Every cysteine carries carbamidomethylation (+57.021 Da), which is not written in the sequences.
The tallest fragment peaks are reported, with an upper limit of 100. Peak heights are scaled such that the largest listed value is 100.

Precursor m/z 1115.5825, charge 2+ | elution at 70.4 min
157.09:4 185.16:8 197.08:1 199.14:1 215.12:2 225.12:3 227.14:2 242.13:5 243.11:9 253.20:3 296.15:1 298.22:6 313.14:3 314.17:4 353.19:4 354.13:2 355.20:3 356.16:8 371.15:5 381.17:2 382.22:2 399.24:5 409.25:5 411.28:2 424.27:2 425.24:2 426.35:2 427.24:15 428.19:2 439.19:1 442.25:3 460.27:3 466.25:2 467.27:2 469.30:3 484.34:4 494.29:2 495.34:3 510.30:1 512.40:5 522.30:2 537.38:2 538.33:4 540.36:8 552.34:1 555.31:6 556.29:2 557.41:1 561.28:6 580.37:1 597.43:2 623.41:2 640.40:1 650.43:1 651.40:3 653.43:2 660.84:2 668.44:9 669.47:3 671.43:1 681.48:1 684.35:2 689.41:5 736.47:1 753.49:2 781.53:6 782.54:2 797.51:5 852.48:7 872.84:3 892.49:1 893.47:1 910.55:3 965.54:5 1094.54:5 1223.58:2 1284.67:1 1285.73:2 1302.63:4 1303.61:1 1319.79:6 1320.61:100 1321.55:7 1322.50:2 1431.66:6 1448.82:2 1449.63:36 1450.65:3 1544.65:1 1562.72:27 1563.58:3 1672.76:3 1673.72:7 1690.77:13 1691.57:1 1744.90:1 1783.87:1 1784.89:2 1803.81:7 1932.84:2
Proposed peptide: ALLELQLEPEELYQTFQR[Label:13C(6)15N(4)] (confidence 99%)
Modifications: a heavy SILAC label on R18
Elemental formula: C95[13C]6H158N20[15N]4O32
Error: -2.3 ppm
Bond coverage: 14 of 17
Protein match: Elongation factor 2 (EEF2, P13639)
Protein positions: 163-180
Observed mass: 2229.150 Da
Ion assignments:
313.14 y2
460.27 y3
561.28 y4
689.41 y5
852.48 y6
965.54 y7
1094.54 y8
1223.58 y9
1320.61 y10
1449.63 y11
1562.72 y12
1690.77 y13
1803.81 y14
1932.84 y15
298.22 b3
427.24 b4
540.36 b5
668.44 b6
781.53 b7
910.55 b8
442.25 y3-H2O
1302.63 y10-H2O
1431.66 y11-H2O
1672.76 y13-H2O
1673.72 y13-NH3
409.25 b4-H2O
522.30 b5-H2O
650.43 b6-H2O
651.40 b6-NH3
157.09 a2
399.24 a4
512.40 a5
428.19 b4 isotope
669.47 b6 isotope
782.54 b7 isotope
1321.55 y10 isotope
1450.65 y11 isotope
1563.58 y12 isotope
1691.57 y13 isotope

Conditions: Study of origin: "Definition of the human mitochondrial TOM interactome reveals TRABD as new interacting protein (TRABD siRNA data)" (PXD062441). The specimen is from Homo sapiens. Proteolysis: trypsin. Setup: Orbitrap Ascend, HCD. Fragment m/z values are accurate only to about 0.5.